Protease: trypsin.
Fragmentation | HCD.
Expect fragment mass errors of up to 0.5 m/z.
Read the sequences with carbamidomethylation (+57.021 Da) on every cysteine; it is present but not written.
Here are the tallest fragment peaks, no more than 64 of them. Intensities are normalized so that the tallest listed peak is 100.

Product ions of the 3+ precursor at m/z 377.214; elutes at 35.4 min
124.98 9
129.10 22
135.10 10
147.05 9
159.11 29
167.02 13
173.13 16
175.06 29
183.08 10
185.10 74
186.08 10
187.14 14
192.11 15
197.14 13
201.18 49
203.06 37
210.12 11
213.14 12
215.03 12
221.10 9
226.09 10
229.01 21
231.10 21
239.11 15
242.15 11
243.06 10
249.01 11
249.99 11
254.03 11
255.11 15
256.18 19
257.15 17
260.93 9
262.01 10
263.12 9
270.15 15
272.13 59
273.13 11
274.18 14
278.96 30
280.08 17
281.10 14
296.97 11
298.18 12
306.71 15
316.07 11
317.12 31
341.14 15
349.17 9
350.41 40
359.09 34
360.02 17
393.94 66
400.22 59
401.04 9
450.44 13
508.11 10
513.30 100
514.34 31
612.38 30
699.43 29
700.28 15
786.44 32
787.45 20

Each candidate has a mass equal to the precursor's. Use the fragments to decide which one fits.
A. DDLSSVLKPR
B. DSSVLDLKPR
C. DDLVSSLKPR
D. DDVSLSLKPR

Which one? A, DDLSSVLKPR. The number of matched b and y ions is 14 for A, 7 for B, 10 for C and 9 for D.

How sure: almost certain, 99%
Fragment ions: 175.06 = y1 | 272.13 = y2 | 400.22 = y3 | 513.30 = y4 | 612.38 = y5 | 306.71 = y5^2 | 699.43 = y6 | 350.41 = y6^2 | 786.44 = y7 | 393.94 = y7^2 | 450.44 = y8^2 | 231.10 = b2 | 255.11 = y2-NH3 | 203.06 = a2 | 316.07 = a3 | 401.04 = y3 13C | 514.34 = y4 13C | 700.28 = y6 13C | 787.45 = y7 13C